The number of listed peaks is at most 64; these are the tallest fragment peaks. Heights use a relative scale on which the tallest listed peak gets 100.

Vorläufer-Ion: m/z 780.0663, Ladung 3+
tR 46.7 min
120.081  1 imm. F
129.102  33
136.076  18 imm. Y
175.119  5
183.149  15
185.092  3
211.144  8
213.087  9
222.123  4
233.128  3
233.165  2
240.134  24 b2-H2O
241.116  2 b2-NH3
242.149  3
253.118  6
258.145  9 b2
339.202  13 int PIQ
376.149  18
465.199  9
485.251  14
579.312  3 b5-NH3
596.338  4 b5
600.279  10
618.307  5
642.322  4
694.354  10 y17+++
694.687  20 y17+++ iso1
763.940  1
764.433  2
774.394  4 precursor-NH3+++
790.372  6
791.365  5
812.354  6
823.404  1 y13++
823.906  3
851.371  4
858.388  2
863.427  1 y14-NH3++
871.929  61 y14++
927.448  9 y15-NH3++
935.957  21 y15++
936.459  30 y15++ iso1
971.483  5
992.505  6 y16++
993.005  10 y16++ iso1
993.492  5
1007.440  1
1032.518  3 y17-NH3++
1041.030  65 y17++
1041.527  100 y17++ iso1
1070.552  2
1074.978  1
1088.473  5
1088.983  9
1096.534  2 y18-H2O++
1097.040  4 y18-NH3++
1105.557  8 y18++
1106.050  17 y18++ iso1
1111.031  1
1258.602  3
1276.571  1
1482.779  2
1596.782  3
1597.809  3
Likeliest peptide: KEPIQPSVLRRTYNPDDYF - highly likely
Formula: C106H160N28O32; Monoisotopic mass: 2337.1753 Da; Explained intensity: 67%; Backbone bonds with an ion: 6 of 18; Protein's organism: Homo sapiens; Order taken from the database: S7-F19

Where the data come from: The sample was prepared from Homo sapiens. Fragmentation: HCD.